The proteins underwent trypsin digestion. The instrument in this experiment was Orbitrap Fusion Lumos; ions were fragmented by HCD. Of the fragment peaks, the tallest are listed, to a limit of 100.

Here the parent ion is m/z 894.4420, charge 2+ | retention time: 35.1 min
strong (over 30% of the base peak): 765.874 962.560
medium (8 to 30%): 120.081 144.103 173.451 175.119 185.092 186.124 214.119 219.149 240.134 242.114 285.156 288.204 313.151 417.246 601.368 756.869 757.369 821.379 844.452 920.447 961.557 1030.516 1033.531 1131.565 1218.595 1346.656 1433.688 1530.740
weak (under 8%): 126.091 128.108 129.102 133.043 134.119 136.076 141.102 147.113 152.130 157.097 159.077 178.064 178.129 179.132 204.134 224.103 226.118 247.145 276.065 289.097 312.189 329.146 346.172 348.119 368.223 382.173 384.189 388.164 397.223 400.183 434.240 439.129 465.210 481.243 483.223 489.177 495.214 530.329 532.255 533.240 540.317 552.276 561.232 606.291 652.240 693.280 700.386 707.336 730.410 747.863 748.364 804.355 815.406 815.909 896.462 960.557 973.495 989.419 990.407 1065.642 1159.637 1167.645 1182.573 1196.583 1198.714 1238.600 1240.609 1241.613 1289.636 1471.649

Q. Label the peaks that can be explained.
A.
175.119  y1 +R
288.204  y2 +L
417.246  y3 +E
530.329  y4 +L
601.368  y5 +A
730.410  y6 +E
844.452  y7 +N
973.495  y8 +E
1030.516  y9 +G
1131.565  y10 +T
1218.595  y11 +S
1289.636  y12 +A
1346.656  y13 +G
1433.688  y14 +S
1530.740  y15 +P
765.874  y15++
815.406  y16++ +V
159.077  b2 +AS
756.869  y15-H2O++
240.134  b3-H2O
481.243  b6-H2O
552.276  b7-H2O
157.097  internal PS-CO
185.092  internal PS
224.103  internal PSG-H2O
242.114  internal PSG
313.151  internal PSGA
400.183  internal PSGAS
757.369  y15-H2O++ 13C
815.909  y16++ 13C

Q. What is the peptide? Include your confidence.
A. ASVPSGASTGENEALELR, very strong

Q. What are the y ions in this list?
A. y1, y2, y3, y4, y5, y6, y7, y8, y9, y10, y11, y12, y13, y14, y15 and y16.

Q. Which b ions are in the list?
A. b2.

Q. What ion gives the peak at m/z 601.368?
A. mz=601.368; ion=y5; description=the last 5 residues (ALELR), charge 1+

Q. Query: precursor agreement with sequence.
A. The calculated m/z comes out at 894.4421, for an error of -0.2 ppm.